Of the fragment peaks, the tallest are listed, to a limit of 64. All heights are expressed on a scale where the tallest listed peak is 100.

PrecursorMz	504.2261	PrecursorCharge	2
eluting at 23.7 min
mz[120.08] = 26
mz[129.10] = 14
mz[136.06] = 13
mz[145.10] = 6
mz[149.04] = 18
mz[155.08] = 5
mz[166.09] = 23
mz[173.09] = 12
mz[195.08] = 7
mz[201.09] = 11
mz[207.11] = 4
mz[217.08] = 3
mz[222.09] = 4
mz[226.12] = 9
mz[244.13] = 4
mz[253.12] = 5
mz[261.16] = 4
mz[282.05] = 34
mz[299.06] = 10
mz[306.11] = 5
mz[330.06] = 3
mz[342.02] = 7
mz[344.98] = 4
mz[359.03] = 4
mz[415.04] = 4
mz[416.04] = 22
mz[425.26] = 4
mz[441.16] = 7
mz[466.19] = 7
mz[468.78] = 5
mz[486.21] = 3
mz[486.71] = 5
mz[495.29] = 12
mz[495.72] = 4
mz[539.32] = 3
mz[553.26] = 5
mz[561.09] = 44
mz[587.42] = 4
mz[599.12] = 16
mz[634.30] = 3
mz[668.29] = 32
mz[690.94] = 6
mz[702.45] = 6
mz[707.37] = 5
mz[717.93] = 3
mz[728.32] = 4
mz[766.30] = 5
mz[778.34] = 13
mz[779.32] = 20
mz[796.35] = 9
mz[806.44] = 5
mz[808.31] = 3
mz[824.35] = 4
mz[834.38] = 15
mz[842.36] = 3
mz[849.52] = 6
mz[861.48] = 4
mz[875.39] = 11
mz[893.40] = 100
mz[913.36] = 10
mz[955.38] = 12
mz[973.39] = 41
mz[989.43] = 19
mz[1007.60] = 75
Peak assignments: 166.09: y1 +F; 253.12: y2 +S; 553.26: y5 +KDG; 668.29: y6 +D; 796.35: y7 +Q; 893.40: y8 +P; 842.36: b8; 778.34: y7-H2O; 779.32: y7-NH3; 875.39: y8-H2O; 195.08: b2-NH3; 824.35: b8-H2O; 495.72: p-NH3^2; 120.08: imm(F)
Suggested sequence: NPQDKDGSF (prob. 99%)
Monoisotopic mass: 1006.4356 Da
Backbone bonds with an ion: 6 of 8
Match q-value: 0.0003
Protein match: Polymeric immunoglobulin receptor (PIGR, P01833)
Protein positions: 300-308
Protein's organism: Homo sapiens
Observed mass: 1006.438 Da
Probably mixed in: ASFDKAKLK (2+), giving 587.42: y5; 702.45: y6; 849.52: y7; 861.48: b8

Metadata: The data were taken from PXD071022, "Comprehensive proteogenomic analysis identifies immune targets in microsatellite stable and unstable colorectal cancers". Species sampled: Homo sapiens. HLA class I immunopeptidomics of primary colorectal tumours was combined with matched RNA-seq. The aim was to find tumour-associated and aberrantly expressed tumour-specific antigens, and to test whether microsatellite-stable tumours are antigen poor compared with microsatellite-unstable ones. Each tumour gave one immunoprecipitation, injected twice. The sample: material: primary tumor tissue (sigmoid colon); clinical group: colon adenocarcinoma; extract: HLA class I peptides (W6/32 immunoprecipitation). No protease was added before measurement. The spectra were recorded on Orbitrap Ascend.